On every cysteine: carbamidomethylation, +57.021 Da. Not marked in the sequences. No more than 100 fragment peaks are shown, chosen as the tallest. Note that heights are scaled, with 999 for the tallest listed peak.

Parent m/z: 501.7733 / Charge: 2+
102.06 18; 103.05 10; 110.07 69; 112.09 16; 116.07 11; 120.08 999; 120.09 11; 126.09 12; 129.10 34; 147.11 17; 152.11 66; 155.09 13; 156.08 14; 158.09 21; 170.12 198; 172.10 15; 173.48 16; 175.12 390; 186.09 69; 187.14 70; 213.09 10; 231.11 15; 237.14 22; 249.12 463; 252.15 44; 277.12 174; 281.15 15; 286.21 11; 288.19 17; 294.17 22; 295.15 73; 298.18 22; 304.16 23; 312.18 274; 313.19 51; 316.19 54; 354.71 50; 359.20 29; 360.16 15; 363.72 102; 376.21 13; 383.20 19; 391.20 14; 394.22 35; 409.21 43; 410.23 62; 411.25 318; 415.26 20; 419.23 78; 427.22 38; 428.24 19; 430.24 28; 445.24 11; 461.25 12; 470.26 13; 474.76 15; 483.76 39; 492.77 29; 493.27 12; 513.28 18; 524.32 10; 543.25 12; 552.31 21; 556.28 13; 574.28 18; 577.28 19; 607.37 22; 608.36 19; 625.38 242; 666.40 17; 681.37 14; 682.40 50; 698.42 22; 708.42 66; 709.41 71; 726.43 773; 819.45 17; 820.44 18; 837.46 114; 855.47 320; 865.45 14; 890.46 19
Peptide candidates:
1. FETK[hydroxyisobutyryl]VHR (90%)
Mods: hydroxyisobutyrylation on K4
Calculated monoisotopic mass: 1001.5294 Da
Precursor mass error: +2.6 ppm
Intensity explained: 80%
Taxon: Mus musculus
Residues whose order the peaks leave open: none
Assigned peaks:
175.12	y1
312.18	y2
411.25	y3
625.38	y4
313.19	y4++
726.43	y5
363.72	y5++
855.47	y6
428.24	y6++
277.12	b2
158.09	y1-NH3
294.17	y2-H2O
295.15	y2-NH3
394.22	y3-NH3
607.37	y4-H2O
608.36	y4-NH3
708.42	y5-H2O
709.41	y5-NH3
354.71	y5-H2O++
837.46	y6-H2O
419.23	y6-H2O++
360.16	b3-H2O
574.28	b4-H2O
249.12	a2
492.77	prec-H2O++
237.14	int(VH)
288.19	int(TK[hydroxyisobutyryl]-CO)
298.18	int(TK[hydroxyisobutyryl]-H2O)
316.19	int(TK[hydroxyisobutyryl])
415.26	int(TK[hydroxyisobutyryl]V)
552.31	int(TK[hydroxyisobutyryl]VH)
102.06	immonium E
110.07	immonium H
112.09	immonium R-NH3
120.08	immonium F

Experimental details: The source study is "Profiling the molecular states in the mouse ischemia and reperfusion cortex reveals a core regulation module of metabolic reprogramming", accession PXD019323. The sample under study is from Mus musculus. Peptides were generated by digestion with trypsin. Tandem mass spectra were obtained on Q Exactive Plus by means of HCD fragmentation.